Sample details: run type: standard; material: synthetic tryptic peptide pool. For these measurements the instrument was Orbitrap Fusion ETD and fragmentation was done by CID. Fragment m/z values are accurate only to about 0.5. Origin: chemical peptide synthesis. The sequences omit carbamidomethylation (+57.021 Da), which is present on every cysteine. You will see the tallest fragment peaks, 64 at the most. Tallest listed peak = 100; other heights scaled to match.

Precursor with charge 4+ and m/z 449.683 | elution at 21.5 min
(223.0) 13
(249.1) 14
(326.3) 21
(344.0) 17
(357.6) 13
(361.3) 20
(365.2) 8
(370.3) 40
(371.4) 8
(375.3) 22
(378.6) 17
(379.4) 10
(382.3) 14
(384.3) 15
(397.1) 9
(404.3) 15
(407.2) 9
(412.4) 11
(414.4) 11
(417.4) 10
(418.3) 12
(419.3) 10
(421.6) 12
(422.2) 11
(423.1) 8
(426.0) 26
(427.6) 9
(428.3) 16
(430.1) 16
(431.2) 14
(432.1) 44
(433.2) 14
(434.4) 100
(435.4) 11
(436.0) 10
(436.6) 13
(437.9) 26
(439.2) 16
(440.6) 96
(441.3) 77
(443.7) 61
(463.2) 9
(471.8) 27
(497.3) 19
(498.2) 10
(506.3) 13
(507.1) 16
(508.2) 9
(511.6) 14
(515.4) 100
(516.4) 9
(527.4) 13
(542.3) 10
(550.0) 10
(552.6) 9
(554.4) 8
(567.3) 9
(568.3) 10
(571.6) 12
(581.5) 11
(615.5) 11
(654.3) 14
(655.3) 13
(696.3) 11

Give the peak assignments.
568.3: y4 | 471.8: y7^2 +WTS | 515.4: y8^2 +S | 567.3: b5 | 654.3: b6 +S | 384.3: b7^2 +L

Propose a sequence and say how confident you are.
AQHDDSLSWTSCDHH
P(correct): 0.99
Other contenders: n/a

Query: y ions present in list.
y4, y7 and y8.

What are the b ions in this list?
b5, b6 and b7.

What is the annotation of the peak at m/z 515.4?
You are looking at y8^2 at m/z 515.4, which corresponds to the last 8 residues (SWTSCDHH), charge 2+.

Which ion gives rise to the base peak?
m/z 515.4 is due to y8^2, that is, the last 8 residues (SWTSCDHH), charge 2+.